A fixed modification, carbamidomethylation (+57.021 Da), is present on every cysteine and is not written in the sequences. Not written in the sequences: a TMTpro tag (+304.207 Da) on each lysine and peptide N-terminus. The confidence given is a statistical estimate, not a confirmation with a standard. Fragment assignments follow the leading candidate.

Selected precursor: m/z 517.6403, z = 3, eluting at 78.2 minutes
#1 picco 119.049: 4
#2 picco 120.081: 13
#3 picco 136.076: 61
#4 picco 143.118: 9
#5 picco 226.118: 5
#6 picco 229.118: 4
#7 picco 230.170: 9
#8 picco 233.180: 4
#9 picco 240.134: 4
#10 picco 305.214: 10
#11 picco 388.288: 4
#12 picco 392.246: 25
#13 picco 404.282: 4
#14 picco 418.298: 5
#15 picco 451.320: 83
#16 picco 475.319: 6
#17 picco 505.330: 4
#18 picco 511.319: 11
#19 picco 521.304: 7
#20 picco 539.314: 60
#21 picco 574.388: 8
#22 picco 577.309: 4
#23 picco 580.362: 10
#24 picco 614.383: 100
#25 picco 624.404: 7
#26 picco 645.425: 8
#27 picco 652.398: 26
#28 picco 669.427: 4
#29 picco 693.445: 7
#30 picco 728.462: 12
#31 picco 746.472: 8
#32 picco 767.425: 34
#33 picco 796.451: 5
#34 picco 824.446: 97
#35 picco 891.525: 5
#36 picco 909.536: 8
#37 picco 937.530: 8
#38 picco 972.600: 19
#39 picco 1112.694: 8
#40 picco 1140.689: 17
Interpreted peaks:
614.383  y2
824.446  b5
451.320  y1
136.076  immonium Y
539.314  b2
767.425  b4
652.398  b3
392.246  b1
120.081  immonium F
511.319  a2
305.214  cleaved tag
937.530  b6
909.536  a6
521.304  b2-H2O
624.404  a3
796.451  a5
229.118  LD internal
Candidate peptides: {"SFLDGIYK": "99%"}
Modified residues: only the fixed ones | Monoisotopic mass: 1549.9001 Da | Mass error: -0.7 ppm | Protein: Myotubularin-related protein 12 (Mtmr12, Q5FVM6) | Protein positions: 296-303 | Species: Rattus norvegicus | Measured neutral mass: 1549.899 Da | Order taken from the database: none

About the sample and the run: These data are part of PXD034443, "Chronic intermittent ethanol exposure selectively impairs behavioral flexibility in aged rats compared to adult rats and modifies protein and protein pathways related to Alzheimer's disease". The material is from Rattus norvegicus. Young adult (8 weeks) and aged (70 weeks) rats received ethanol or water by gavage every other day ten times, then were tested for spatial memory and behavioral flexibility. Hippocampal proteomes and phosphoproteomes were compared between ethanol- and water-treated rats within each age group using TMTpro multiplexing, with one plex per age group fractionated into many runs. Conditions of this sample: material: hippocampus; time: young adult (8 weeks old at start); tmt mix: ethanol gavage and water gavage rats; fraction: 14. Digest: trypsin. The instrument was Q Exactive HF.